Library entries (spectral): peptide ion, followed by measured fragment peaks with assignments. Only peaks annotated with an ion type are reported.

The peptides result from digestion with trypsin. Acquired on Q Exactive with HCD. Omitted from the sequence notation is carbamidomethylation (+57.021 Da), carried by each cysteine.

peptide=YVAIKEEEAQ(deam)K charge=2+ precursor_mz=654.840
129.102 401 y(1)-H2O
130.086 110 y(1)-NH3
136.076 485 immonium Y
147.113 271 y(1)
157.133 111 internal AI-CO
185.127 53 internal AI
235.144 999 a(2)
258.145 82 y(2)-H2O
259.092 82 internal EE
263.139 622 b(2)
334.176 559 b(3)
347.191 68 y(3)
431.712 98 y(7)^2+
476.232 52 y(4)
488.249 74 y(8)^2+
523.773 495 y(9)^2+
573.307 165 y(10)^2+
587.267 62 y(5)-H2O
605.276 65 y(5)
716.307 81 y(6)-H2O
734.320 224 y(6)
862.416 472 y(7)
975.500 201 y(8)
1046.537 588 y(9)
ID confidence: 98%

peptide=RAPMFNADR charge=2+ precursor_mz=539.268
112.087 208 immonium R-NH3
120.081 133 immonium F
157.109 166 y(1)-H2O
158.092 142 y(1)-NH3
175.119 999 y(1)
211.119 41 b(2)-NH3
228.145 93 b(2)
307.184 65 b(3)-H2O
425.696 72 y(7)^2+
456.237 65 b(4)
530.262 188 prec-H2O^2+
530.754 462 prec-NH3^2+
603.303 36 b(5)
717.349 85 b(6)
771.358 60 b(7)-NH3
850.384 180 y(7)
886.386 73 b(8)-NH3
903.415 417 b(8)
921.422 193 y(8)
ID confidence: 99%